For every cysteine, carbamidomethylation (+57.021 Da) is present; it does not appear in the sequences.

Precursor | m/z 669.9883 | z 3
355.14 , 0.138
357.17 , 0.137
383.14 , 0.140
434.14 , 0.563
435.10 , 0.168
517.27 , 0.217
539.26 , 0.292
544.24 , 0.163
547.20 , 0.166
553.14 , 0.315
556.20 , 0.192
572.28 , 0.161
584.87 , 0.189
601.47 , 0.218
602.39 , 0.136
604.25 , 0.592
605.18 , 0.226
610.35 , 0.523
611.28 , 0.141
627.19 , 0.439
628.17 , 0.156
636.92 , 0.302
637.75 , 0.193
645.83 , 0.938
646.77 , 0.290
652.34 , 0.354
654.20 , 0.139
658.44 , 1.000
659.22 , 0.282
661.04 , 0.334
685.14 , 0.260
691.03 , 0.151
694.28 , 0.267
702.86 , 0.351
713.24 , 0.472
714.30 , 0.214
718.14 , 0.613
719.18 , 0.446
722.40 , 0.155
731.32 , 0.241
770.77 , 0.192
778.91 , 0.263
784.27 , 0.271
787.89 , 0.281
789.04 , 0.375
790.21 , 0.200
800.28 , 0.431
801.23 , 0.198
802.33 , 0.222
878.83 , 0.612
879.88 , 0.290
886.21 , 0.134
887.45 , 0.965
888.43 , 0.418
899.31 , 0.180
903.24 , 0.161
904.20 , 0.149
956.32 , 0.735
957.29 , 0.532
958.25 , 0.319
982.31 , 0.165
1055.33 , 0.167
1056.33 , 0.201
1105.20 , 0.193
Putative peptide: AYGIEHWTFNANGLMQR
Assignment confidence: 0.99
Modified residues: none; Precursor mass error: +0.5 ppm; Share of listed intensity explained: 39%; Measured neutral mass: 2006.943 Da; Order not shown by the fragments: A1-Y2, G3-I4, E5-F9, M15-R17
Marked peaks: 887.45 -> y15^2, 645.83 -> b11^2, 718.14 -> y6, 604.25 -> y5, 434.14 -> y3, 610.35 -> b10^2, 789.04 -> y7, 702.86 -> b12^2, 553.14 -> b9^2, 787.89 -> b14^2, 778.91 -> b14-18^2, 731.32 -> b13^2, 605.18 -> y5 iso1, 802.33 -> y13^2, 790.21 -> y7 iso1, 1105.20 -> b9, 435.10 -> y3 iso1, 547.20 -> y4, 544.24 -> b9-18^2, 903.24 -> y8, 722.40 -> b13-18^2

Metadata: The sample comes from Ceratopteris richardii. Frozen fronds powdered, extracted in Tris/NaCl/NP40 buffer, fractionated by SEC (BioSep SEC-s4000), SP3 bead digestion with trypsin, C18 desalting, Orbitrap Fusion data-dependent CID, 75 min gradient. Conditions of this sample: run type: fraction series; material: frond extract; extract: native extract, size exclusion chromatography. The enzyme used for digestion was trypsin. MS used: Orbitrap Fusion. The fragment scans are low resolution (about ±0.5 m/z).